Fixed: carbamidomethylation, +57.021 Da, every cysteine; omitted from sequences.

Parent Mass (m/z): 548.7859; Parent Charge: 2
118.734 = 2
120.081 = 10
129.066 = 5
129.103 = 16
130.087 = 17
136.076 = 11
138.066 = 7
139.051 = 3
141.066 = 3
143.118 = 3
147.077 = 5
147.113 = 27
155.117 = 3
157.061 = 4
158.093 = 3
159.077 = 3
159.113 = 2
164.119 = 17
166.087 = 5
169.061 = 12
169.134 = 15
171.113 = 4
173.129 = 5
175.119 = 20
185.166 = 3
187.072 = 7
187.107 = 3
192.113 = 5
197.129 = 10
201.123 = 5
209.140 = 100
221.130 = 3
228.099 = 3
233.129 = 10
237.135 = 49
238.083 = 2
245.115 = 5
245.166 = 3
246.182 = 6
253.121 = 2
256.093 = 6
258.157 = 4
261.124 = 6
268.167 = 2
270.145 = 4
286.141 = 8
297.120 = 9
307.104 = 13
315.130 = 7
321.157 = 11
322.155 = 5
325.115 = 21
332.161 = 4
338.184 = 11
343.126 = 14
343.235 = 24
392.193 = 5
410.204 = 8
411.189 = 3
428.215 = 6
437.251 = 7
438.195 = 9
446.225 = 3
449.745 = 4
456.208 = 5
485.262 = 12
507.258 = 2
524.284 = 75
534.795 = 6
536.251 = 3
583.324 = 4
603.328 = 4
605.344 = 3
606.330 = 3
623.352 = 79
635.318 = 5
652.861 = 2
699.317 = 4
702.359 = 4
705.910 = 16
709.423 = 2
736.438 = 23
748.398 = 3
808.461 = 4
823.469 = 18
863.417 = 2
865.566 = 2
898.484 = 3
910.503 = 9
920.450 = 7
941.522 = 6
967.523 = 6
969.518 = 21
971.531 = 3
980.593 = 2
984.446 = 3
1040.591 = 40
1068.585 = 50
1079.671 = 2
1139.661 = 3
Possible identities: {"EGSSLVSVYR": "99%"}
Calculated monoisotopic mass: 1095.5560 Da; Precursor mass error: +1.1 ppm; Intensity explained: 32%; Backbone bonds with an ion: 9 of 9; Precursor neutral mass: 1095.557 Da
Peak annotations: y1 175.119 | y2 338.184 | y3 437.251 | y4 524.284 | y5 623.352 | y6 736.438 | y7 823.469 | y8 910.503 | y9 967.523 | b2 187.072 | y1-NH3 158.093 | y2-NH3 321.157 | y4-NH3 507.258 | y5-H2O 605.344 | y5-NH3 606.330 | b2-H2O 169.061 | b3-H2O 256.093 | b4-H2O 343.126 | b5-H2O 456.208 | a2 159.077 | imm Y 136.076
Looks chimeric with: IGDLYVDM[Oxidation]R/2 at m/z 549.27, with b2 171.113 | b3 286.141 | y2 322.155 | y4 536.251 | y5 699.317 | y8 984.446

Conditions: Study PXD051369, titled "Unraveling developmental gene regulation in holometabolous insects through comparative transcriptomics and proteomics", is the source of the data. This sample is of Bombyx mori origin. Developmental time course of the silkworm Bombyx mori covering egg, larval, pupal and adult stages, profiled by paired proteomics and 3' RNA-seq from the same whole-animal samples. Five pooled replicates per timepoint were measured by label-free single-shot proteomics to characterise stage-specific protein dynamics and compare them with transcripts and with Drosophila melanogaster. Sample conditions: material: whole animal; time: pupa, day 3 post-pupation; stage: pupa. Peptides were generated by digestion with trypsin. Instrument used: Orbitrap Exploris 480. Fragmentation used: HCD.